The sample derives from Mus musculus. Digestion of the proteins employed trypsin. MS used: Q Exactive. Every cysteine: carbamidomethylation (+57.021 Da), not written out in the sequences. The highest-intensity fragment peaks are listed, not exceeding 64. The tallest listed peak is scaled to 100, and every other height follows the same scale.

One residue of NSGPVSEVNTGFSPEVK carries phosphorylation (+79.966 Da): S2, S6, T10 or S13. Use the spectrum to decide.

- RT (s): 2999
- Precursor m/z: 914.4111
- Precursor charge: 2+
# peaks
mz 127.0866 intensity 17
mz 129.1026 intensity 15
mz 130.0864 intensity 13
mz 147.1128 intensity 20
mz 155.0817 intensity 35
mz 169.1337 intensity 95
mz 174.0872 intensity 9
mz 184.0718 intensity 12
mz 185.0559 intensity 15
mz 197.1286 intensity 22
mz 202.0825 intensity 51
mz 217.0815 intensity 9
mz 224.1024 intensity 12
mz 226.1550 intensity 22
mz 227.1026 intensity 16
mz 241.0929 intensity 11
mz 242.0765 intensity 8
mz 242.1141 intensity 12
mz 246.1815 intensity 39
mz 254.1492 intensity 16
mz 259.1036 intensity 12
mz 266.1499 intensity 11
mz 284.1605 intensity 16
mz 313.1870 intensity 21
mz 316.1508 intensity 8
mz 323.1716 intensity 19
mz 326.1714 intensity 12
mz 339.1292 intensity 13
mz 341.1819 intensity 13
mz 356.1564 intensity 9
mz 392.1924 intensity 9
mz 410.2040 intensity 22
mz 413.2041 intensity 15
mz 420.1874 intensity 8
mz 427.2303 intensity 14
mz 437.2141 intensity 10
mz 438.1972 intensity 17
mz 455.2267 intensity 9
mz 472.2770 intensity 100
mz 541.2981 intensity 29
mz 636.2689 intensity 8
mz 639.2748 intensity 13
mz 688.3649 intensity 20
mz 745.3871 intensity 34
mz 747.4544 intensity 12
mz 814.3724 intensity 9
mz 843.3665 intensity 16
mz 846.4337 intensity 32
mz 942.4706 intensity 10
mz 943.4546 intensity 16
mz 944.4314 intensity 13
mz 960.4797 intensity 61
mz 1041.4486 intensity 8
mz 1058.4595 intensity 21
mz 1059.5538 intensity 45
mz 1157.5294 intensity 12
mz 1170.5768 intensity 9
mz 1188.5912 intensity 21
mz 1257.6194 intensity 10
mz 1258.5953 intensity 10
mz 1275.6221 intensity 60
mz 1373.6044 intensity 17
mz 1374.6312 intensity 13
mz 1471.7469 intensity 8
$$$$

The modification resides on S13; written in full, NSGPVSEVNTGFS[+79.9663]PEVK. Localization to S13 is in line with y5 at 639.2748 and y7 at 843.3665; localization to T10 is not. The modification must be on S13, not on S6, to fit y5 at 639.2748, y7 at 843.3665 and y9 at 1058.4595. The assignment to S13 agrees with b2 at 202.0825, y9 at 1058.4595 and y12 at 1373.6044, while the assignment to S2 does not.

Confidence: firm, 99%
Explained peaks: 147.1128 -> y1; 246.1815 -> y2; 472.2770 -> y4; 639.2748 -> y5; 843.3665 -> y7; 1058.4595 -> y9; 1157.5294 -> y10; 1373.6044 -> y12; 202.0825 -> b2; 259.1036 -> b3; 356.1564 -> b4; 455.2267 -> b5; 129.1026 -> y1-H2O; 130.0864 -> y1-NH3; 541.2981 -> y5-H3PO4; 688.3649 -> y6-H3PO4; 745.3871 -> y7-H3PO4; 846.4337 -> y8-H3PO4; 960.4797 -> y9-H3PO4; 1059.5538 -> y10-H3PO4; 1188.5912 -> y11-H3PO4; 1275.6221 -> y12-H3PO4; 1471.7469 -> y14-H3PO4; 184.0718 -> b2-H2O; 185.0559 -> b2-NH3; 241.0929 -> b3-H2O; 242.0765 -> b3-NH3; 339.1292 -> b4-NH3; 437.2141 -> b5-H2O; 438.1972 -> b5-NH3; 174.0872 -> a2; 427.2303 -> a5; 127.0866 -> internal GP-CO; 155.0817 -> internal GP; 169.1337 -> internal PV-CO; 197.1286 -> internal PV; 217.0815 -> internal SE; 224.1024 -> internal SGP-H2O; 227.1026 -> internal PE; 242.1141 -> internal SGP; 254.1492 -> internal GPV; 266.1499 -> internal PVS-H2O; 284.1605 -> internal PVS; 316.1508 -> internal VSE; 326.1714 -> internal PEV; 341.1819 -> internal SGPV; 413.2041 -> internal PVSE; 420.1874 -> internal NTGF